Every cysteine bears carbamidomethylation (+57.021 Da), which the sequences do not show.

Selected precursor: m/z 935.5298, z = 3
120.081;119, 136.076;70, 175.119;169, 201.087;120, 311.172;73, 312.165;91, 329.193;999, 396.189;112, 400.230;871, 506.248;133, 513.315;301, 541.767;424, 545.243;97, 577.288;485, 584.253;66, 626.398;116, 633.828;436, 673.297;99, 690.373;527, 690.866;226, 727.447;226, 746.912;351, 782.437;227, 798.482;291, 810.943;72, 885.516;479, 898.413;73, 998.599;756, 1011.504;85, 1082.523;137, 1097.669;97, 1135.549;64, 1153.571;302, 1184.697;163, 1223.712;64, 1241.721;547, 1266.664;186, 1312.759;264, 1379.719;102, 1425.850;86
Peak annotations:
175.119  y1
329.193  y3
400.230  y4
513.315  y5
626.398  y6
727.447  y7
798.482  y8
885.516  y9
998.599  y10
1097.669  y11
1184.697  y12
1241.721  y13
1312.759  y14
1425.850  y15
201.087  b2
545.243  b6
673.297  b8
898.413  b11
1011.504  b12
1082.523  b13
1153.571  b14
1266.664  b15
1379.719  b16
312.165  y3-NH3
1223.712  y13-H2O
396.189  b5-H2O
584.253  b7-H2O
1135.549  b14-H2O
Ranking:
1) EAVGGMGAGPALAALLLAGSVLSATLLAPGR: 98%
Mods: none
Elemental formula: C124H214N34O37S
Calculated mass: 2803.5630 Da
Precursor mass error: +1.6 ppm
Backbone bonds with an ion: 22 of 30
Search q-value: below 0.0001
Protein match: Heparan-alpha-glucosaminide N-acetyltransferase (Hgsnat, Q3UDW8)
Location: 28-58

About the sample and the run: This one is from Mus musculus. Sample details: genotype: wild type; material: kidney; extract: integral membrane fraction (carbonate-extracted); time: adult. Protease for the digest: trypsin.